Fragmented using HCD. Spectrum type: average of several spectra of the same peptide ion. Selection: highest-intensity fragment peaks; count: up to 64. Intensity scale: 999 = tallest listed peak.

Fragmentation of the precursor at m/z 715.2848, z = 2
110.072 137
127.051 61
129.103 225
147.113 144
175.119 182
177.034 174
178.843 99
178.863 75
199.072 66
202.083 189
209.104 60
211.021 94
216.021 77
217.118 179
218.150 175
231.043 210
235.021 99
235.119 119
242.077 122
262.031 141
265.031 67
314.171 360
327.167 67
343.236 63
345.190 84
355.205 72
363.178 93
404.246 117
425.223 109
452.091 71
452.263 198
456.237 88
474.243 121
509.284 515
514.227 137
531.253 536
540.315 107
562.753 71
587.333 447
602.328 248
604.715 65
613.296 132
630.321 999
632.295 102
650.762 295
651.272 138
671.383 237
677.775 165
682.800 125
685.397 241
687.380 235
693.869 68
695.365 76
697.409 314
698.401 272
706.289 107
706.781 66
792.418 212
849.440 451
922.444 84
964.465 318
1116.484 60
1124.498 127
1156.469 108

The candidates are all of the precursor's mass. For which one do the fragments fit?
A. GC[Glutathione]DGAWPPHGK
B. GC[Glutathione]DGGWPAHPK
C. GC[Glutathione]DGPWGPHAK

Answer: C
Counting the matched b and y ions gives 5 for A, 6 for B and 10 for C.

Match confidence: 0.99
Ion assignments: imm H at 110.07, y1-H2O at 129.10, y1 at 147.11, y2 at 218.15, y3 at 355.21, internal-GPHA at 363.18, y8 2+ at 425.22, y4 at 452.26, y5 at 509.28, y10-H2O 2+ at 677.78, y6 at 695.37, y7 at 792.42, y8 at 849.44, y9 at 964.47